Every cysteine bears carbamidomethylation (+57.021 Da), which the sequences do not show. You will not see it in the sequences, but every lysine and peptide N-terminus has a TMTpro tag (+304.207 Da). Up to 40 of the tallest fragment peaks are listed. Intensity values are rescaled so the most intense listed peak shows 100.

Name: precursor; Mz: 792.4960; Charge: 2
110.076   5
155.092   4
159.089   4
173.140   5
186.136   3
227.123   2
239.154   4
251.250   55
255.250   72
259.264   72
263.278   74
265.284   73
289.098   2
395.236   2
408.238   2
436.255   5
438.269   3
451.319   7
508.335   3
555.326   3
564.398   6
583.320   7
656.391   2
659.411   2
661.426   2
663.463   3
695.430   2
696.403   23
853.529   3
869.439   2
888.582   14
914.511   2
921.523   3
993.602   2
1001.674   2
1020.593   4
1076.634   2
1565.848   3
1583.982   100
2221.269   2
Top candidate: MFLPQVIK (0.90)
Formula: C63[13C]14H128N12[15N]4O16S
Bond coverage: 6 of 7
From protein: Methionine synthase (Mtr, G3HWD4)
Protein positions: 716-723
Species: Cricetulus griseus
Measured neutral mass: 1582.977 Da
Fragment matches: 436.255 = b1, 451.319 = y1, 555.326 = a2, 564.398 = y2, 583.320 = b2, 663.463 = y3, 696.403 = b3, 888.582 = y5, 921.523 = b5, 1001.674 = y6, 1020.593 = b6, 1583.982 = precursor

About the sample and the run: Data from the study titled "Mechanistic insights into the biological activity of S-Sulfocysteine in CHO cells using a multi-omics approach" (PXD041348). Source species: Cricetulus griseus. Sample conditions: run type: fraction series; strain: CHO-K1 GS; material: cells; extract: tryptic peptides, high pH reversed-phase fraction; fraction: fraction 4. The proteins underwent trypsin digestion. Instrument for these spectra: timsTOF Pro.